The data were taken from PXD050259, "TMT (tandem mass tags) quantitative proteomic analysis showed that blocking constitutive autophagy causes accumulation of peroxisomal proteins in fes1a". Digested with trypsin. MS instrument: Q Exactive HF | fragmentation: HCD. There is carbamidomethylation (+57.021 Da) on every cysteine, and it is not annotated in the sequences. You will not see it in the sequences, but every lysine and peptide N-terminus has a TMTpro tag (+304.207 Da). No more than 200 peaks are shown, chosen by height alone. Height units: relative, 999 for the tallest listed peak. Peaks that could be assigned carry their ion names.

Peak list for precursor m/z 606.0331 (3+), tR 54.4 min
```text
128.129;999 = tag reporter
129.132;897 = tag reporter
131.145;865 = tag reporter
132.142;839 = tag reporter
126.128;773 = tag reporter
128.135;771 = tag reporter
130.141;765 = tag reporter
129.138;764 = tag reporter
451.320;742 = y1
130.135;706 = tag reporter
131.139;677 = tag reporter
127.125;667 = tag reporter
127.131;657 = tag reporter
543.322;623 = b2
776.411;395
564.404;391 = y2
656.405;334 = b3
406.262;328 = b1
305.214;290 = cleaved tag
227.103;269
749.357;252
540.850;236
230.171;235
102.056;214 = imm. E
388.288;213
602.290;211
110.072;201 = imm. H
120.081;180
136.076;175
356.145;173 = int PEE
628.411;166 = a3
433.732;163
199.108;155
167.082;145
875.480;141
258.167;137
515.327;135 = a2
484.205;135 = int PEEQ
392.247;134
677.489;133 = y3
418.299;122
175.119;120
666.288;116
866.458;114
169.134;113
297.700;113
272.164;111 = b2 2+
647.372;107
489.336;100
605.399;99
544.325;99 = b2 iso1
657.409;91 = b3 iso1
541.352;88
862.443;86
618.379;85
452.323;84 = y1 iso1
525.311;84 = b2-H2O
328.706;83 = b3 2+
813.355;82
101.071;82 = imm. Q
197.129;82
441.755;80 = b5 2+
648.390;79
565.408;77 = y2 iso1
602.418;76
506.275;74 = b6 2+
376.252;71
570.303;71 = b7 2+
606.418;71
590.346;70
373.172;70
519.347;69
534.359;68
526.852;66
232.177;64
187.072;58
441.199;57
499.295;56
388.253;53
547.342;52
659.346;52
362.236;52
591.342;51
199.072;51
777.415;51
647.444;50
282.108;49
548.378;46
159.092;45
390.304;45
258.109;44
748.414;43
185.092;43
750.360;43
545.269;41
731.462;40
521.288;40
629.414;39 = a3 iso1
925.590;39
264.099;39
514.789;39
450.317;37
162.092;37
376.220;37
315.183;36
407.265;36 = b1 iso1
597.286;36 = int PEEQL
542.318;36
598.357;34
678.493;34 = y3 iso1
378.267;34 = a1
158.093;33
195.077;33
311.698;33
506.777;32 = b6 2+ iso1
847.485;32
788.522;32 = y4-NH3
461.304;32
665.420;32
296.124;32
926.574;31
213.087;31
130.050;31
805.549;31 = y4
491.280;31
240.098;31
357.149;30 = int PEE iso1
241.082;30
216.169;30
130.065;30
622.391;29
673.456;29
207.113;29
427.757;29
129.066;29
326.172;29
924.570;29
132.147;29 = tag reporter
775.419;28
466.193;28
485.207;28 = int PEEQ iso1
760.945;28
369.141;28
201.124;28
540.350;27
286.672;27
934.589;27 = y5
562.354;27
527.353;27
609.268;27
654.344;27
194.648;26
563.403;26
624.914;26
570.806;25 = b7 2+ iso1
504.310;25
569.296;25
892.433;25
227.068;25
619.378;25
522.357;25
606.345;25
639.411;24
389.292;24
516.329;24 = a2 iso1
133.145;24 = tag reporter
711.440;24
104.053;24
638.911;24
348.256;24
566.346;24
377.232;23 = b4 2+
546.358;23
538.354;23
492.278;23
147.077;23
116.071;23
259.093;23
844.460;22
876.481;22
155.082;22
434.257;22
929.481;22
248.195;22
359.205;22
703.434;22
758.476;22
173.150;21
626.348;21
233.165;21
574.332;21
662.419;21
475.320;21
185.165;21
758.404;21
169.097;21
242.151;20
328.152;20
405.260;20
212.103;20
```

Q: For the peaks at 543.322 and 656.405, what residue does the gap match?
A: Subtraction gives 113.083, which matches the residue mass of leucine or isoleucine (L/I) (113.084).

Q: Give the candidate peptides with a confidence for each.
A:
1. THLPEEQLLK	very high

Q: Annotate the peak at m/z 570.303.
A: The signal at m/z 570.303 is annotated b7 2+: the first 7 residues (THLPEEQ), charge 2+.